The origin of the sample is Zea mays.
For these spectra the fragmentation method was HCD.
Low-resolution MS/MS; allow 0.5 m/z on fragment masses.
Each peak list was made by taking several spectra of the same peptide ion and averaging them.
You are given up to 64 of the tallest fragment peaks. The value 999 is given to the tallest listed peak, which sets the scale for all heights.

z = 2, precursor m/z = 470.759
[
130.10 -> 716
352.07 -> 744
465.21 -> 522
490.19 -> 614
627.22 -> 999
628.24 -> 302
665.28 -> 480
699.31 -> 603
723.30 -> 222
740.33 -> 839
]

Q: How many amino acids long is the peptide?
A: Number of residues: 8.

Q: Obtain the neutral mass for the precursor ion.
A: 939.503 Da, the result of (m/z minus 1.00728) times 2.

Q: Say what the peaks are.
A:
| m/z | ion |
|---|---|
| 490.19 | y(4) |
| 627.22 | y(5) |
| 740.33 | y(6) |
| 665.28 | b(6) |
| 723.30 | y(6)-NH3 |
| 628.24 | y(5) iso1 |

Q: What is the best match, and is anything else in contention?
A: SIIHVDEK (99%)

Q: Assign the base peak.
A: m/z 627.22 is labelled y(5), which refers to the last 5 residues (HVDEK), charge 1+.